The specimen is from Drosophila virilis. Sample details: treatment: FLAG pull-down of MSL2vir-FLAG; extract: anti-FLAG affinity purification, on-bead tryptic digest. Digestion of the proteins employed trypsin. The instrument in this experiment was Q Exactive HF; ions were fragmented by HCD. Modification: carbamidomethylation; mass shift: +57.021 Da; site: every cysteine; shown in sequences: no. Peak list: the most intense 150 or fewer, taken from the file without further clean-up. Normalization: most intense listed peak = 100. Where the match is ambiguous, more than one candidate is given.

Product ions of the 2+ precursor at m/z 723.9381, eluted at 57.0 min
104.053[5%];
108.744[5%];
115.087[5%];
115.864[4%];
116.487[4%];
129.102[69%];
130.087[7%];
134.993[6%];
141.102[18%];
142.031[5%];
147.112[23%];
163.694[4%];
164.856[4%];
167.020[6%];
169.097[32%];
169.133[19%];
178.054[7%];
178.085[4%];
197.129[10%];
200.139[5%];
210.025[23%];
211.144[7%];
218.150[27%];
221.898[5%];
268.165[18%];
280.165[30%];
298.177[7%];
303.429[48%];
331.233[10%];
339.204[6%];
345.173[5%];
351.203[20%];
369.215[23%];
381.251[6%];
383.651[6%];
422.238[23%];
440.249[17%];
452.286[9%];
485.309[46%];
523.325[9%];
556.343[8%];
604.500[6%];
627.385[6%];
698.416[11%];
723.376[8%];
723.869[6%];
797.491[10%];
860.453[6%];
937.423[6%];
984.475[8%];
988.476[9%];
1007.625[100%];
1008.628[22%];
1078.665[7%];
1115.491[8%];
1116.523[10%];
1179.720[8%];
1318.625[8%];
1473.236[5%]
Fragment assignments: y1 +K (147.112) | y2 +A (218.150) | y5 +PVA (485.309) | y6 +A (556.343) | y7 +A (627.385) | y8 +A (698.416) | y9 +V (797.491) | y11 +PL (1007.625) | y12 +A (1078.665) | y13 +T (1179.720) | b2 +AP (169.097) | b3 +V (268.165) | b4 +T (369.215) | b5 +A (440.249) | y1-18 (129.102) | y1-17 (130.087) | y2-18 (200.139) | b4-18 (351.203) | b5-18 (422.238) | a2 (141.102) | internal PV-28 (169.133) | internal PV (197.129) | internal PL (211.144) | internal PVT-18 (280.165) | internal PVT (298.177) | internal AAPV (339.204) | internal APLV (381.251) | internal PLVAA (452.286) | internal PLVAAA (523.325) | y11 M+1 (1008.628)
Call: APVTAPLVAAAPVAAK
Confidence: 0.99
PTMs: none; Precursor error: +0.7 ppm; Intensity explained: 72%; Backbone bonds with an ion: 11 of 15; Residues whose order the peaks leave open: A1-P2, P6-L7, P12-A14